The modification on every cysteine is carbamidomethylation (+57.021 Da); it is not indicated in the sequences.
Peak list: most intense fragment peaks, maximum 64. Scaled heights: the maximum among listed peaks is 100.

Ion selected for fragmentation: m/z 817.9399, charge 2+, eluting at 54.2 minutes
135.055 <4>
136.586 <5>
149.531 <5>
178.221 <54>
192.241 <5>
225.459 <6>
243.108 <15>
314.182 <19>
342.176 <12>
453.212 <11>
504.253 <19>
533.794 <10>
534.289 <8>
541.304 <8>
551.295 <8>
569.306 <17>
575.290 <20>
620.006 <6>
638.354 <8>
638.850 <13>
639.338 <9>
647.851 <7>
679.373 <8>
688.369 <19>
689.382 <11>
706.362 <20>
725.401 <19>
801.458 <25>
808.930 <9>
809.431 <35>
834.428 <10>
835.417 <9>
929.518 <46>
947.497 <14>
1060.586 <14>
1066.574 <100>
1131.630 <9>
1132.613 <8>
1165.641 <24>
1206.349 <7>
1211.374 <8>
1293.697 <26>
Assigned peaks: 504.253 -> y6, 575.290 -> y7, 688.369 -> y8, 801.458 -> y9, 929.518 -> y10, 1066.574 -> y11, 533.794 -> y11(2+), 1165.641 -> y12, 1293.697 -> y13, 725.401 -> y15(2+), 243.108 -> b4, 342.176 -> b5, 569.306 -> b7, 706.362 -> b8, 834.428 -> b9, 947.497 -> b10, 1060.586 -> b11, 1131.630 -> b12, 638.354 -> b14(2+), 638.850 -> y13-NH3(2+), 453.212 -> b6-NH3, 551.295 -> b7-H2O, 314.182 -> a5, 808.930 -> precursor-H2O(2+), 809.431 -> precursor-NH3(2+)
What it could be:
* GGAGVQVHQLLAGSGGAR (confidence 0.99)
Mods: none | Calculated monoisotopic mass: 1633.8649 Da | Mass error: +0.2 ppm | Share of listed intensity explained: 76% | Bonds covered: 11 of 17 | Taxon: Homo sapiens | Precursor neutral mass: 1633.865 Da | Residues whose order the peaks leave open: G1-A3, G13-S14, G15-R18

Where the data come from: The sample under study is from Homo sapiens. Conditions of this sample: strain: HEK293T; material: cells; extract: K-ε-GG ubiquitin remnant peptide enrichment. The protease here was trypsin. Run on Orbitrap Fusion Lumos, fragmented with HCD.